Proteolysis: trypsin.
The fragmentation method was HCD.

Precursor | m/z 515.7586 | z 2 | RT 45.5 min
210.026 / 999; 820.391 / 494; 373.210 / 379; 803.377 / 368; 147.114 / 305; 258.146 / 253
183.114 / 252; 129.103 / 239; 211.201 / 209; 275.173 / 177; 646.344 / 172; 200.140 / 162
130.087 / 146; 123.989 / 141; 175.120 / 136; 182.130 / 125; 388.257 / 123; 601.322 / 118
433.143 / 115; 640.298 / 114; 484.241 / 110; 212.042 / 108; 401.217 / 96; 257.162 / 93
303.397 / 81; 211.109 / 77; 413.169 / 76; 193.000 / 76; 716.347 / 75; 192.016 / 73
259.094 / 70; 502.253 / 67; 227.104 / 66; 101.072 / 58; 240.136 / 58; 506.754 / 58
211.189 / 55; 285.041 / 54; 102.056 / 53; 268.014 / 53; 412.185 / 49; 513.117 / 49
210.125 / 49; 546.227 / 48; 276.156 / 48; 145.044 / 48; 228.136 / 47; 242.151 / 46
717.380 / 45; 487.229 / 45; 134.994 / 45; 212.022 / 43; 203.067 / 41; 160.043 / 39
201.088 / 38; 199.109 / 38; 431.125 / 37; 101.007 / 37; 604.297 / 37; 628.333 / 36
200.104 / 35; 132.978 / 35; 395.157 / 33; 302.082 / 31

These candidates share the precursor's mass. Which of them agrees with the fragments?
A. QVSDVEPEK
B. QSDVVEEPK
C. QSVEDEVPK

Final answer: A, QVSDVEPEK.

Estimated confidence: 0.99
Peak labels: 101.072 (a1+), 102.056 (imm(E)), 129.103 (y1-H2O+), 130.087 (y1-NH3+), 147.114 (y1+), 200.140 (a2+), 210.125 (b2-H2O+), 211.109 (b2-NH3+), 228.136 (b2+), 258.146 (y2-H2O+), 276.156 (y2+), 373.210 (y3+), 412.185 (b4-H2O+), 413.169 (b4-NH3+), 484.241 (y4-H2O+), 502.253 (y4+), 506.754 (precursor-H2O++), 601.322 (y5+), 640.298 (b6-H2O+), 716.347 (y6+), 803.377 (y7+)